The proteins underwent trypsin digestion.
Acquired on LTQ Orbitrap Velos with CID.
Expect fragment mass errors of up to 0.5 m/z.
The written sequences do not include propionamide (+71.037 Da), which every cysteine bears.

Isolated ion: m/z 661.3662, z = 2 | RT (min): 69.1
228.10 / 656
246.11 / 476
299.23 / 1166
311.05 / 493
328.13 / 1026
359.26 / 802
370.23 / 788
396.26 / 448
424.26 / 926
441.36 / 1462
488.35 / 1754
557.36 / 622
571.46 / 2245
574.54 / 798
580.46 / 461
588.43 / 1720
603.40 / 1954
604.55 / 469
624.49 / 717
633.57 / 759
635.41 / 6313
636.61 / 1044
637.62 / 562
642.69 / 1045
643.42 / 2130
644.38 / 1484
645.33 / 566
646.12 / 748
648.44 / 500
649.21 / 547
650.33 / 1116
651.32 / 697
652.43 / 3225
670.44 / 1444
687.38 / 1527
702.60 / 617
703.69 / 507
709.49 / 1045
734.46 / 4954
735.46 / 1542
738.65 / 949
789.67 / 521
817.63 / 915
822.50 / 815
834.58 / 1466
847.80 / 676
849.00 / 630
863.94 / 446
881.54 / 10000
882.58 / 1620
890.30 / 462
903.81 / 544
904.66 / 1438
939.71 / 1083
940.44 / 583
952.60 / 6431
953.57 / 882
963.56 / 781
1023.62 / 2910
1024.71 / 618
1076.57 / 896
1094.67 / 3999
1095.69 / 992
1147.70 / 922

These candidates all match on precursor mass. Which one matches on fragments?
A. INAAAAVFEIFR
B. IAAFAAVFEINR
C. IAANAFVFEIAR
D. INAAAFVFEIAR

D: INAAAFVFEIAR.

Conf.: secure
Fragment assignments:
  228.10 b2
  246.11 y2
  299.23 b3
  359.26 y3
  370.23 b4
  424.26 b5-NH3
  441.36 b5 or y7++
  488.35 y4
  588.43 b6
  635.41 y5
  636.61 y5 iso1
  652.43 precursor-H2O++
  670.44 b7-NH3
  687.38 b7
  734.46 y6
  735.46 y6 iso1
  834.58 b8
  881.54 y7
  882.58 y7 iso1
  952.60 y8
  953.57 y8 iso1
  963.56 b9
  1023.62 y9
  1024.71 y9 iso1
  1076.57 b10
  1094.67 y10
  1095.69 y10 iso1
  1147.70 b11